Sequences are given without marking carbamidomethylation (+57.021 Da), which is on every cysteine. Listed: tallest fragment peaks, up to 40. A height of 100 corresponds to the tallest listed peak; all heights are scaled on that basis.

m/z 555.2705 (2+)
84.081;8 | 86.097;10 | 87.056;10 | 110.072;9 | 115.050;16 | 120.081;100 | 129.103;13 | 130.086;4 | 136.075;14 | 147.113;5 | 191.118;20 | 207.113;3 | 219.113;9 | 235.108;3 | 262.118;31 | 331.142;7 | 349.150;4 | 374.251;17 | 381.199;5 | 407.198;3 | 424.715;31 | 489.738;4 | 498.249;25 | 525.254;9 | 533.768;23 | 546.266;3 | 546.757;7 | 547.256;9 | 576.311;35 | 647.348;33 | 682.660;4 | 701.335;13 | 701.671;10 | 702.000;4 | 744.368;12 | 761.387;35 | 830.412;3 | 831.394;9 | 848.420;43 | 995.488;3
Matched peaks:
y1	147.113
y3	374.251
y5	576.311
y6	647.348
y7	761.387
y7++	381.199
y8	848.420
y8++	424.715
y9	995.488
y9++	498.249
b1	115.050
b2	262.118
b3	349.150
y1-H2O	129.103
y1-NH3	130.086
y7-NH3	744.368
y8-H2O	830.412
y8-NH3	831.394
y9-NH3++	489.738
b3-H2O	331.142
a1	87.056
parent-H2O++	546.266
parent-NH3++	546.757
int(FS-CO)	207.113
int(FS)	235.108
K-NH3 immonium	84.081
F immonium	120.081
parent-NH3++ isotope	547.256
Proposed peptide: (+43.01)-AFSNASDRAK
Estimated confidence: 0.99
Modifications: carbamylation on the N-terminus; Elemental formula: C45H72N16O17; Error: +0.3 ppm; Matched intensity: 79%

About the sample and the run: The origin of the sample is Homo sapiens. Experimental condition: strain: U2OS; extract: His10-SUMO-2 conjugate purification (denaturing). Digestion enzyme: trypsin. For these spectra the fragmentation method was HCD.